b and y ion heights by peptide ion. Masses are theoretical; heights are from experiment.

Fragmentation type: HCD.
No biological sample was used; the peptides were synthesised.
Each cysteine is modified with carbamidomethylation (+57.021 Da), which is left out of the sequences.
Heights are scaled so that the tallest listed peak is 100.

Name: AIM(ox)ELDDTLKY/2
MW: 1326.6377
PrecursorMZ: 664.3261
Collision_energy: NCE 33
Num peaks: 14
182.0812 100 y1
185.1284 88 b2
310.1761 46 y2
332.1638 23 b3
423.2602 8 y3
434.2266 5 y7 2+
461.2065 14 b4
524.3079 11 y4
639.3348 10 y5
754.3618 20 y6
867.4458 32 y7
905.3921 7 b8
996.4884 32 y8
1143.5238 34 y9

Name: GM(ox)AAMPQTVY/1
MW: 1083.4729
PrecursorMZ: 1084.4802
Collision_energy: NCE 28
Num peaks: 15
182.0812 1 y1
205.0641 2 b2
276.1013 6 b3
281.1496 1 y2
347.1384 14 b4
478.1789 15 b5
510.2558 2 y4
575.2316 2 b6
607.3086 100 y5
703.2902 5 b7
738.3491 10 y6
804.3379 5 b8
809.3862 1 y7
880.4233 1 y8
903.4063 10 b9

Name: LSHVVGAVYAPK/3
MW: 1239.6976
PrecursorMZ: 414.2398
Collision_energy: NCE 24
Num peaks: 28
147.1128 7 y1
201.1234 4 b2
239.6366 22 y4 2+
244.1656 40 y2
268.6632 3 b5 2+
289.1708 16 y5 2+
315.2027 24 y3
324.6894 3 y6 2+
332.6925 6 b7 2+
338.1823 8 b3
353.2001 1 y7 2+
382.2267 3 b8 2+
402.7343 2 y8 2+
437.2507 14 b4
463.7584 1 b9 2+
478.2660 100 y4
499.2769 3 b10 2+
520.7980 3 y10 2+
536.3191 8 b5
564.3140 22 y11 2+
577.3344 21 y5
593.3406 11 b6
648.3715 4 y6
664.3777 75 b7
705.3930 16 y7
763.4461 13 b8
804.4614 2 y8
903.5298 2 y9

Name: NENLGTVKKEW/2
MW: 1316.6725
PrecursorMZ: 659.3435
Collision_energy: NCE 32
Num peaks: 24
205.0972 20 y1
244.0928 100 b2
334.1397 6 y2
358.1357 63 b3
395.7265 2 y6 2+
424.2372 6 y7 2+
462.2347 39 y3
471.2198 15 b4
480.7793 7 y8 2+
492.7773 1 b9 2+
528.2413 2 b5
537.8007 26 y9 2+
557.2986 19 b10 2+
590.3297 31 y4
602.3220 12 y10 2+
629.2889 3 b6
689.3981 15 y5
728.3574 2 b7
790.4457 13 y6
847.4672 70 y7
960.5513 23 y8
984.5472 9 b9
1074.5942 26 y9
1113.5898 6 b10

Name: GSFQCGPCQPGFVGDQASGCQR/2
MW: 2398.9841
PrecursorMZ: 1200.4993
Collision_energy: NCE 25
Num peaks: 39
175.1190 8 y1
292.1292 1 b3
303.1775 4 y2
420.1878 3 b4
463.2082 4 y3
520.2296 15 y4
580.2184 10 b5
607.2617 21 y5
637.2399 7 b6
678.2988 12 y6
734.2927 2 b7
806.3574 16 y7
882.3831 9 y16 2+
894.3233 7 b8
910.8938 14 y17 2+
921.3843 6 y8
978.4058 49 y9
990.9091 21 y18 2+
1022.3818 47 b9
1054.9384 9 y19 2+
1077.4742 22 y10
1119.4346 2 b10
1128.4727 6 y20 2+
1176.4561 4 b11
1224.5426 7 y11
1281.5641 7 y12
1323.5245 9 b12
1378.6168 100 y13
1422.5929 13 b13
1479.6144 1 b14
1506.6754 7 y14
1594.6414 4 b15
1666.7061 1 y15
1722.7000 2 b16
1763.7588 7 y16
1793.7371 4 b17
1820.7803 10 y17
1880.7690 1 b18
1980.8109 2 y18

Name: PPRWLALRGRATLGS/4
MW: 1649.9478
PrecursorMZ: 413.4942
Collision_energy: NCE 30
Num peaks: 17
106.0499 4 y1
163.0713 2 y2
195.1128 1 b2
330.8714 1 b8 3+
361.2108 1 b6 2+
409.2356 2 y8 2+
459.2738 3 b12 3+
486.2880 1 y13 3+
495.8034 1 b8 2+
496.9685 1 b13 3+
501.2962 3 y10 2+
515.9756 7 b14 3+
518.6390 100 y14 3+
557.8382 1 y11 2+
650.8779 2 y12 2+
661.3628 1 y7
688.4071 1 b12 2+

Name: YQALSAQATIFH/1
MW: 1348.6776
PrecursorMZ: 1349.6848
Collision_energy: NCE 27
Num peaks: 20
156.0768 26 y1
292.1292 14 b2
303.1452 49 y2
363.1663 43 b3
416.2292 37 y3
476.2504 36 b4
517.2769 90 y4
563.2824 23 b5
588.3140 100 y5
634.3195 48 b6
716.3726 74 y6
762.3781 67 b7
787.4097 75 y7
833.4152 85 b8
874.4418 90 y8
934.4629 91 b9
987.5258 42 y9
1047.5470 87 b10
1058.5629 75 y10
1194.6154 94 b11

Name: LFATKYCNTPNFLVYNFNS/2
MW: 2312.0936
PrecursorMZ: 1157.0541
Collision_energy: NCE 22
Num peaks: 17
367.1612 19 y3
433.2445 14 b4
481.2041 22 y4
644.2675 94 y5
743.3359 23 y6
884.4335 18 b7
973.9771 19 b16 2+
998.4764 18 b8
1026.9778 17 y17 2+
1047.5114 81 b17 2+
1099.5240 100 b9
1100.5121 22 y18 2+
1104.5327 23 b18 2+
1214.5841 98 y10
1457.6882 15 b12
1570.7722 16 b13
1669.8407 52 b14